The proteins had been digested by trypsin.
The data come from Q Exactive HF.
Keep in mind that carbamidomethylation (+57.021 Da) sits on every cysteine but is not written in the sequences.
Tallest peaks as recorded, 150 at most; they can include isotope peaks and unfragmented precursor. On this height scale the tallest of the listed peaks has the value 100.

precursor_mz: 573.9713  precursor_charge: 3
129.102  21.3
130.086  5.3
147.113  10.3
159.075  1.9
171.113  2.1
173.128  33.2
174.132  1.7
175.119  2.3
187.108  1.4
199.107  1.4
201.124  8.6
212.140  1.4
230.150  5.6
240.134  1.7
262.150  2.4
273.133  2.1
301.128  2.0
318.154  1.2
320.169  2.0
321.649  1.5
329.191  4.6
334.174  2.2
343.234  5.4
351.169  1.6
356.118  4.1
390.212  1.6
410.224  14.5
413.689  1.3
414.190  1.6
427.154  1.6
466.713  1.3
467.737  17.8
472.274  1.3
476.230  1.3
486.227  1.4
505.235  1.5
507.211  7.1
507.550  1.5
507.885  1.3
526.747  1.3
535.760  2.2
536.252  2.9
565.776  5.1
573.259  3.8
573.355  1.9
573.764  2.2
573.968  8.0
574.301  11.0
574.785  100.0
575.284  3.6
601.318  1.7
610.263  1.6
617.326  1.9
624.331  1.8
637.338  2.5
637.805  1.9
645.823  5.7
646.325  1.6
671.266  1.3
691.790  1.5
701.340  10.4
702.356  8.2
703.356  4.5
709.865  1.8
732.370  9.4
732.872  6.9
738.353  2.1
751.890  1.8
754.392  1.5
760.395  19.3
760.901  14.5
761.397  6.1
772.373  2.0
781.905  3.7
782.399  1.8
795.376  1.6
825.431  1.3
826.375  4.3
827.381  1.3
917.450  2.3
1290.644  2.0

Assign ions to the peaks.
y1-H2O = 129.102 | y1-NH3 = 130.086 | y1 = 147.113 | a2 = 173.128 | a2 13C = 174.132 | b2 = 201.124 | y3 = 343.234 | y4 = 472.274 | prec 3+ = 573.968 | prec 3+ 13C = 574.301 | y5 = 601.318 | y11 2+ = 645.823 | y11 2+ 13C = 646.325 | y6 = 702.356 | y6 13C = 703.356 | y12 2+ = 709.865 | y13-NH3 2+ = 751.890 | y13 2+ = 760.395 | y13 2+ 13C = 760.901 | y13 2+ 13C2 = 761.397 | y11 = 1290.644

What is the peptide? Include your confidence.
TVTKTETEKTEEPVK (99%)
Apparently also in the isolation window: SGGGDAPQM[Oxidation]PGR, charge 2, m/z 573.25; its peaks: y1 = 175.119 | y3 = 329.191 | y4 = 476.230 | y6 = 701.340 | y7 = 772.373